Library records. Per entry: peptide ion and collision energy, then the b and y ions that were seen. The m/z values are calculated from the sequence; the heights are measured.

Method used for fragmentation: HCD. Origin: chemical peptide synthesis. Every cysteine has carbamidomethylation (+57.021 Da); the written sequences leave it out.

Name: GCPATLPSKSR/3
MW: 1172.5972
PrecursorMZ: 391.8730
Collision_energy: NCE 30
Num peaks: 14
175.119 80 y1
218.059 200 b2
262.151 40 y2
287.669 170 y5²⁺
344.211 50 y6²⁺
390.246 40 y3
394.735 20 y7²⁺
430.253 90 y8²⁺
477.278 70 y4
478.780 220 y9²⁺
574.331 999 y5
687.415 140 y6
788.462 340 y7
859.500 190 y8

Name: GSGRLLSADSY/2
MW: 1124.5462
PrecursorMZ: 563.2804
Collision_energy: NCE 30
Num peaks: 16
145.061 30 b2
182.081 719 y1
269.113 629 y2
358.183 60 b4
371.714 20 b8²⁺
384.140 60 y3
429.227 90 b9²⁺
471.267 90 b5
472.743 100 b10²⁺
542.209 30 y5
584.352 539 b6
671.383 220 b7
742.421 380 b8
857.448 999 b9
944.480 500 b10
981.500 30 y9

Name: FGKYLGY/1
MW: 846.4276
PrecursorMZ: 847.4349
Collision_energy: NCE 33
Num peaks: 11
182.081 30 y1
205.097 40 b2
239.103 50 y2
333.192 360 b3
352.187 20 y3
496.255 999 b4
515.250 20 y4
609.340 519 b5
643.345 60 y5
666.361 130 b6
700.366 30 y6

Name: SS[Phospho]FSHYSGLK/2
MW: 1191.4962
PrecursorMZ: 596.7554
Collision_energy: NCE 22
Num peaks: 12
147.113 699 y1
255.038 160 b2
317.218 210 y3
404.250 450 y4
469.740 999 y8²⁺
553.239 310 y9²⁺
567.314 679 y5
704.373 579 y6
789.260 180 b6
791.405 899 y7
938.473 310 y8
1046.398 250 b9

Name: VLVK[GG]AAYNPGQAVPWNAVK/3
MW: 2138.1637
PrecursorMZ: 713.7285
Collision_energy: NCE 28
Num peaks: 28
147.113 20 y1
213.160 130 b2
312.228 30 b3
317.218 10 y3
357.700 70 y6²⁺
407.235 10 y7²⁺
431.261 20 y4
554.366 20 b4
583.819 110 y11²⁺
617.341 20 y5
625.403 30 b5
628.343 40 b11²⁺
663.862 70 b12²⁺
696.440 20 b6
713.396 110 b13²⁺
714.393 999 y6
813.462 120 y7
859.504 50 b7
884.499 160 y8
914.479 20 y16²⁺
947.502 10 b17²⁺
964.013 30 y17²⁺
973.547 110 b8
1012.557 40 y9
1069.579 30 y10
1127.621 30 b10
1166.632 70 y11
1326.716 20 b12

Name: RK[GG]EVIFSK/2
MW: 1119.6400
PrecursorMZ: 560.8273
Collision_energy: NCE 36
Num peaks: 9
147.113 529 y1
234.145 789 y2
314.182 60 b4²⁺
381.213 290 y3
528.289 220 b3
627.357 729 b4
740.441 999 b5
887.510 519 b6
974.542 230 b7

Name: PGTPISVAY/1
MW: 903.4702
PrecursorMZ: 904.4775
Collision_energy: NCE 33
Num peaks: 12
155.081 170 b2
182.081 40 y1
253.118 210 y2
256.129 999 b3
353.182 230 b4
439.219 50 y4
466.266 969 b5
553.298 490 b6
649.356 549 y6
652.366 310 b7
723.404 230 b8
750.403 60 y7

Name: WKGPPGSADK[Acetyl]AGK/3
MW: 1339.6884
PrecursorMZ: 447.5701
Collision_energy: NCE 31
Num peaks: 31
147.113 120 y1
158.094 10 b2²⁺
204.134 310 y2
223.142 10 y4²⁺
235.132 40 b4²⁺
275.171 480 y3
280.656 40 y5²⁺
283.658 40 b5²⁺
312.169 50 b6²⁺
315.182 80 b2
316.174 120 y6²⁺
355.685 10 b7²⁺
359.690 80 y7²⁺
372.203 80 b3
436.727 130 y9²⁺
445.277 500 y4
469.256 130 b4
485.254 180 y10²⁺
513.764 10 y11²⁺
560.304 999 y5
566.309 30 b5
577.812 240 y12²⁺
623.330 170 b6
631.341 619 y6
710.362 110 b7
718.373 350 y7
775.394 509 y8
872.447 390 y9
896.426 20 b9
969.500 40 y10
1026.521 40 y11

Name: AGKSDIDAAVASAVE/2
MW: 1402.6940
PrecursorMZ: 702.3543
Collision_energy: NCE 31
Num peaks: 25
148.060 450 y1
247.129 999 y2
257.161 60 b3
318.166 70 y3
344.193 30 b4
379.688 110 b8²⁺
405.198 90 y4
415.206 589 b9²⁺
459.220 90 b5
464.740 899 b10²⁺
476.235 80 y5
500.259 350 b11²⁺
543.775 210 b12²⁺
572.304 170 b6
575.304 40 y6
579.293 50 b13²⁺
628.828 20 b14²⁺
687.331 120 b7
758.368 200 b8
829.405 839 b9
928.473 330 b10
999.511 160 b11
1086.543 100 b12
1157.580 280 b13
1256.648 20 b14

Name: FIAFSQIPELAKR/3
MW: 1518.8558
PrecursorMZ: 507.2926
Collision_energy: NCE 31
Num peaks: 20
175.119 70 y1
261.160 300 b2
303.214 20 y2
332.197 90 b3
357.219 210 y6²⁺
374.251 40 y3
413.761 30 y7²⁺
477.790 20 y8²⁺
479.265 20 b4
487.335 60 y4
521.306 160 y9²⁺
566.297 30 b5
594.840 160 y10²⁺
616.378 40 y5
630.359 330 y11²⁺
694.356 60 b6
713.430 999 y6
826.515 120 y7
954.573 30 y8
1041.605 70 y9

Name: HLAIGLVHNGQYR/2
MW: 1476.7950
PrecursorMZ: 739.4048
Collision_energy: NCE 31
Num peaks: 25
175.119 80 y1
251.150 809 b2
322.187 290 b3
338.182 20 y2
387.686 30 y6²⁺
435.271 140 b4
466.241 10 y3
492.293 80 b5
522.273 70 y9²⁺
523.262 40 y4
578.815 40 y10²⁺
605.377 90 b6
614.333 140 y11²⁺
637.305 110 y5
670.875 150 y12²⁺
704.445 70 b7
774.364 300 y6
841.504 20 b8
873.433 240 y7
986.517 110 y8
1043.538 619 y9
1140.627 20 b11
1156.622 340 y10
1227.659 999 y11
1340.743 150 y12

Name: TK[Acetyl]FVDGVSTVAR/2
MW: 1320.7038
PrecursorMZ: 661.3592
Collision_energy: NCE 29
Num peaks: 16
175.119 30 y1
246.156 30 y2
272.160 659 b2
345.224 20 y3
419.229 350 b3
446.272 30 y4
518.297 50 b4
533.304 130 y5
610.835 40 y11²⁺
632.373 40 y6
633.324 20 b5
689.394 290 y7
789.414 10 b7
804.421 460 y8
903.489 450 y9
1050.558 999 y10

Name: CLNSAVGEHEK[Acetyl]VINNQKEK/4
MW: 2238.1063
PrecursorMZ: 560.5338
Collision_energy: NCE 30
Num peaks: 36
147.113 140 y1
274.122 470 b2
276.155 80 y2
323.680 20 y5²⁺
380.701 50 y6²⁺
388.165 170 b3
404.250 70 y3
423.196 20 b11³⁺
437.243 80 y7²⁺
470.256 60 y11³⁺
475.197 60 b4
486.777 20 y8²⁺
532.278 230 y13³⁺
546.234 50 b5
565.300 300 y14³⁺
571.830 20 y9²⁺
588.979 230 y15³⁺
617.990 300 y16³⁺
634.290 190 b11²⁺
636.351 110 y10²⁺
645.302 40 b6
646.352 160 y5
656.004 260 y17³⁺
683.825 100 b12²⁺
704.881 210 y11²⁺
760.395 400 y6
769.402 70 y12²⁺
797.913 999 y13²⁺
847.447 689 y14²⁺
873.479 200 y7
882.966 490 y15²⁺
926.482 220 y16²⁺
972.547 70 y8
983.503 20 y17²⁺
1142.653 20 y9
1271.695 20 y10